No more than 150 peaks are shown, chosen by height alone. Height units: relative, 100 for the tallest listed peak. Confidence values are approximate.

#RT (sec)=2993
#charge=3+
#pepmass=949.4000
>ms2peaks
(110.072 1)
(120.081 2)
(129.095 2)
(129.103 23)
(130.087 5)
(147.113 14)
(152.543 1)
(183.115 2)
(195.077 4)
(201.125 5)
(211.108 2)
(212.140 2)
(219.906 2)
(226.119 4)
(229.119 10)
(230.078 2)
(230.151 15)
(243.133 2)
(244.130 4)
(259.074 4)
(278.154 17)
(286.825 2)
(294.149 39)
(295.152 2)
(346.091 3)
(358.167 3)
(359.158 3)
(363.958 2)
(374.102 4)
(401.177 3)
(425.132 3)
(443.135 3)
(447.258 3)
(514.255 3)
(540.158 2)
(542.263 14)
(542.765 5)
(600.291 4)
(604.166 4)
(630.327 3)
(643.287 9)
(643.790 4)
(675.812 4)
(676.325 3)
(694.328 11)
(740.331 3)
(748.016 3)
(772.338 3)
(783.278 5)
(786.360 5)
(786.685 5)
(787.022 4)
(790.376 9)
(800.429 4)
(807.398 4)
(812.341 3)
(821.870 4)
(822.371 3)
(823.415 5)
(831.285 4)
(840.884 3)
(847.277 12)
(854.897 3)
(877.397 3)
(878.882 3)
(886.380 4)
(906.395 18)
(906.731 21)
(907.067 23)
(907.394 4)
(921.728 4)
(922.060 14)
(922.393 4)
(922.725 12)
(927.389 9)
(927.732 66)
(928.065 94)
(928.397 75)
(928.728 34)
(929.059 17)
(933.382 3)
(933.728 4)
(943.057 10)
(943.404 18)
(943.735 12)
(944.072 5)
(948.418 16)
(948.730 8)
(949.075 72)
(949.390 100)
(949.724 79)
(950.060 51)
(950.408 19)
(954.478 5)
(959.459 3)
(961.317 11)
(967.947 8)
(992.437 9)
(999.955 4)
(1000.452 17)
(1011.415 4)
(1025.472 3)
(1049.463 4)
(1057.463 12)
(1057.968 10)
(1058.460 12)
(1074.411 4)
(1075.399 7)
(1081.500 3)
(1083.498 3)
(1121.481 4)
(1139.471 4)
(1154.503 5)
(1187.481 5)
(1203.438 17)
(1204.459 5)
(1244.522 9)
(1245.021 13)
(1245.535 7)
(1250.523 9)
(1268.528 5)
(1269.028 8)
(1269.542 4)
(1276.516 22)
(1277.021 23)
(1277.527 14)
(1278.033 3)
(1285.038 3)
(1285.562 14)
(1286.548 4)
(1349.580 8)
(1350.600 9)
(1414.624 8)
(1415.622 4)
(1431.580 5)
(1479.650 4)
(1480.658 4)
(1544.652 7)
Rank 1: QMDDDKDGGIEVEESDEFIREDM[+15.9949]K
Assignment confidence: 90%
Other candidates: none found
Precursor mass error: -4.4 ppm
Bond coverage: 13 of 23
Annotation: immonium F 120.08; y1-18 129.10; y1-17 130.09; y1 147.11; int DGG 230.08; y2-64 230.15; y2 294.15; y2 isotope 295.15; int DDD 346.09; int DDK 359.16; int RED 401.18; y8^2+ 542.26; y8^2+ isotope 542.77; y5-64 630.33; y10^2+ 643.29; y10^2+ isotope 643.79; y5 694.33; y12-64^2+ 740.33; y12^2+ 772.34; y6-17 790.38; y6 807.40; y13^2+ 821.87; y13^2+ isotope 822.37; b7-17 831.29; y14-18^2+ 877.40; y14^2+ 886.38; precursor-18^3+ 943.40; precursor-18^3+ isotope 943.74; precursor-18^3+ 2nd isotope 944.07; y7 954.48; y17^2+ 999.96; b18-18^2+ 1011.42; y18-64^2+ 1025.47; y18^2+ 1057.46; y18^2+ isotope 1057.97; y18^2+ 2nd isotope 1058.46; y8 1083.50; b11 1204.46; y10-17 1268.53; y10-17 isotope 1269.54; y22-18^2+ 1285.04; y10 1285.56; b12-17 1286.55; y11 1414.62; y11 isotope 1415.62

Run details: The sample derives from Homo sapiens. Protease used: trypsin. The experiment used HCD for fragmentation.